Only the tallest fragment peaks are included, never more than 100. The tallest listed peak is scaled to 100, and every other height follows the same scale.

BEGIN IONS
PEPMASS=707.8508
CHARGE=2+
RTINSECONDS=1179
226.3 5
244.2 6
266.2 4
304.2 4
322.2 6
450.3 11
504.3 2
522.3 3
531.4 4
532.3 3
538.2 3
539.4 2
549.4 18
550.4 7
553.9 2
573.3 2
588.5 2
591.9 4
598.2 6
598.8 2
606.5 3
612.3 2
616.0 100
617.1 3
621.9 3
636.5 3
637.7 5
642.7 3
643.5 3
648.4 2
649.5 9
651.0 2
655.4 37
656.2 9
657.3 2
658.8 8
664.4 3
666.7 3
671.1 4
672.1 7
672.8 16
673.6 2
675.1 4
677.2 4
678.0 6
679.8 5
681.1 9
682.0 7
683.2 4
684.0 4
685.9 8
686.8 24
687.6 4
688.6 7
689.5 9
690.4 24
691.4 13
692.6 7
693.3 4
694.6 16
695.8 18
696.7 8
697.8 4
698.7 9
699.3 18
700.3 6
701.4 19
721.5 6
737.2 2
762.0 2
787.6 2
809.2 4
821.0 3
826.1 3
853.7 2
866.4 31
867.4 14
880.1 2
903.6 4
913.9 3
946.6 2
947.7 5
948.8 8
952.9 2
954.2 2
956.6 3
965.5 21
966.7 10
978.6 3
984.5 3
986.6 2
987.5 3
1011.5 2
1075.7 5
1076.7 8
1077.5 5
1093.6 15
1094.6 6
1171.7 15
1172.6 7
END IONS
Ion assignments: y2 at 244.2; b3-H2O at 304.2; b3 at 322.2; b4 at 450.3; b5 at 549.4; b5 iso1 at 550.4; b6-H2O at 588.5; b6 at 606.5; y11++ at 616.0; parent-H2O++ at 698.7; b7 at 721.5; y8 at 866.4; y8 iso1 at 867.4; y9 at 965.5; y10 at 1093.6; y10 iso1 at 1094.6; b11 at 1171.7; b11 iso1 at 1172.6
Assignment: ALHQVGDYTGEPK, very high
Mods: none
Molecular formula: C62H95N17O21
Monoisotopic mass: 1413.6888 Da
Precursor error: -1.3 ppm
Bond coverage: 7 of 12
Precursor neutral mass: 1413.687 Da

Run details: The biological source of the sample is Eubacterium limosum. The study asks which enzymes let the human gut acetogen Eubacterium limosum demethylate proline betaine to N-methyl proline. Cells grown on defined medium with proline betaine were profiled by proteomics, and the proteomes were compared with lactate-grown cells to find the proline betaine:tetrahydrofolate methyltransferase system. The sample: strain: ATCC 8486; material: cells; medium: defined medium with 50 mM proline betaine; treatment: growth substrate proline betaine. The peptides result from digestion with trypsin. Spectrometer: Orbitrap Fusion. The fragment scans are low resolution (about ±0.5 m/z).